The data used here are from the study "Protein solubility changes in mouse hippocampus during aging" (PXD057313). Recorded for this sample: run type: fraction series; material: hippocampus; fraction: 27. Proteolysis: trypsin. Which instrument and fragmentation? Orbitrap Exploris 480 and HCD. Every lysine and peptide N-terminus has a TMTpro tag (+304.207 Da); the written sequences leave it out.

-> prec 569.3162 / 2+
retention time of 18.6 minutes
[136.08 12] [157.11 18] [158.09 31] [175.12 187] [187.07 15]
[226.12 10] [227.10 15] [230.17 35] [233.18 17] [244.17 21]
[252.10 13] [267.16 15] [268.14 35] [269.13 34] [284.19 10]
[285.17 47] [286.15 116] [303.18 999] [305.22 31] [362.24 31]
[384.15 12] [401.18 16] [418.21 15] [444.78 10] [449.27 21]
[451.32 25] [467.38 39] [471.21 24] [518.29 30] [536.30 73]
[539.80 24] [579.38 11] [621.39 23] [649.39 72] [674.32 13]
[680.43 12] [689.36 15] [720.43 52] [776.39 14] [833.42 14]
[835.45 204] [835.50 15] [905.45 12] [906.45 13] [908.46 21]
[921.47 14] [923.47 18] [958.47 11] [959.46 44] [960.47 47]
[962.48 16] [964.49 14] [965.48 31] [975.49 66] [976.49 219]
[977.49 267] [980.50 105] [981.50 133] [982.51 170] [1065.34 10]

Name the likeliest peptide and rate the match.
{"GSSLADQR": "very high"}

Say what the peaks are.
[(157.11, "y1-H2O"), (158.09, "y1-NH3"), (175.12, "y1"), (187.07, "int AD"), (285.17, "y2-H2O"), (286.15, "y2-NH3"), (303.18, "y2"), (305.22, "intact tag"), (362.24, "b1"), (401.18, "y3-NH3"), (418.21, "y3"), (449.27, "b2"), (518.29, "b3-H2O"), (536.30, "b3"), (621.39, "a4"), (649.39, "b4"), (689.36, "y6"), (720.43, "b5"), (776.39, "y7"), (835.45, "b6")]

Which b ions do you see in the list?
b1, b2, b3, b4, b5 and b6.

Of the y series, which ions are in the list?
y1, y2, y3, y6 and y7.

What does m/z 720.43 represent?
m/z 720.43 is assigned as b5, that is, the first 5 residues (GSSLA), charge 1+.

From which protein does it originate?
Target of Myb1 membrane trafficking protein (Tom1, O88746), residues 374 to 381.